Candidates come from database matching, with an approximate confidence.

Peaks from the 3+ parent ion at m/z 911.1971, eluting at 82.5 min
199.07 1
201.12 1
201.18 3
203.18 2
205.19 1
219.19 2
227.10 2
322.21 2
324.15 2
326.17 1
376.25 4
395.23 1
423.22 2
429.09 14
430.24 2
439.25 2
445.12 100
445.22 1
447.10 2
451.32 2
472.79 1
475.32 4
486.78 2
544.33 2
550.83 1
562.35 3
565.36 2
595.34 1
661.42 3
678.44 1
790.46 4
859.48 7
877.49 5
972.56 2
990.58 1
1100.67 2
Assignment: [+304.2054]-AVSVESLQALSELPPEVLNK[+304.2054] (confident)
Modified residues: an iTRAQ 8-plex tag on the N-terminus and an iTRAQ 8-plex tag on K20 | Elemental formula: C108[13C]14H207N29[15N]2O38 | Calculated monoisotopic mass: 2730.5629 Da | Matched intensity: 27% | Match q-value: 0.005 | Protein match: Cullin-7 (Cul7, D3ZEF4) | Location: 1475-1494
Peak annotations:
* 451.32 = y1+
* 565.36 = y2+
* 678.44 = y3+
* 1100.67 = y7+
* 550.83 = y7++
* 376.25 = b1+
* 475.32 = b2+
* 562.35 = b3+
* 661.42 = b4+
* 790.46 = b5+
* 877.49 = b6+
* 990.58 = b7+
* 544.33 = b3-H2O+
* 859.48 = b6-H2O+
* 972.56 = b7-H2O+
* 324.15 = internal PPE
* 326.17 = internal PEV
* 423.22 = internal PPEV
* 439.25 = internal PEVL

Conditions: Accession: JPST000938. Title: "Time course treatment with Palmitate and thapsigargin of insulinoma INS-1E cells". The sample is from Rattus rattus. Recorded for this sample: material: INS-1E insulinoma cells; strain: INS-1E. Digestion protease: trypsin. Acquired on LTQ Orbitrap Velos with HCD.